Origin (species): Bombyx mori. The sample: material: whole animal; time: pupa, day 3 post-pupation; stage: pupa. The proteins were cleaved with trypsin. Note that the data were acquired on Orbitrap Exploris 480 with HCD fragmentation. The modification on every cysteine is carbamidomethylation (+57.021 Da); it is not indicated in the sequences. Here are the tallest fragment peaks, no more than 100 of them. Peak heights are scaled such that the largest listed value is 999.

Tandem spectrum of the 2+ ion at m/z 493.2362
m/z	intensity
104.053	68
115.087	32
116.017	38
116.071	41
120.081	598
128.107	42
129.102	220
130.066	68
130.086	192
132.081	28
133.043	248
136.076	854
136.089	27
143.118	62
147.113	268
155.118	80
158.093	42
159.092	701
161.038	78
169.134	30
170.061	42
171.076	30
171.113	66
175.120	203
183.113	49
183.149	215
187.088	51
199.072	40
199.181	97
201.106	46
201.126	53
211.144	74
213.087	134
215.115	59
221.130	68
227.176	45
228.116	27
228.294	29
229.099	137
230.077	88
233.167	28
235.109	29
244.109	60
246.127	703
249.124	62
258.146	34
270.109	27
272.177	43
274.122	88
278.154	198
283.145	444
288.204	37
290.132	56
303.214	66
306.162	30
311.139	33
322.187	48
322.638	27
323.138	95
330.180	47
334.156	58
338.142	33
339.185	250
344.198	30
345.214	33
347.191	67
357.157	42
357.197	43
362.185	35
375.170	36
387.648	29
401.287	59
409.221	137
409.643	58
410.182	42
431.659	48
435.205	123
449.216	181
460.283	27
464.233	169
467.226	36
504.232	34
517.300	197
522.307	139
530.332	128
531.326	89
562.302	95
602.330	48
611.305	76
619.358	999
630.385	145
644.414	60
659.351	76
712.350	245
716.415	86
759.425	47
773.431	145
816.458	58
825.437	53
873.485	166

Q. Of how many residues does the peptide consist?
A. 7 residues in total.

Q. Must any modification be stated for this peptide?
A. Modifications to report: none.

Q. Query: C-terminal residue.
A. Lysine (K)

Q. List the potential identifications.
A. CLTFWMK
Certainty: almost certain, 99%
Runners-up: none found

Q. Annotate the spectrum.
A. 104.053 (imm(M)); 120.081 (imm(F)); 129.102 (y1-18); 130.086 (y1-17); 133.043 (a1); 147.113 (y1); 159.092 (imm(W)); 246.127 (a2); 274.122 (b2); 278.154 (y2); 357.157 (b3-18); 375.170 (b3); 435.205 (internal TFW); 464.233 (y3); 504.232 (b4-18); 611.305 (y4); 712.350 (y5); 825.437 (y6)

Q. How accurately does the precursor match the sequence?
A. Against the calculated m/z of 493.2353, the error is +1.7 ppm.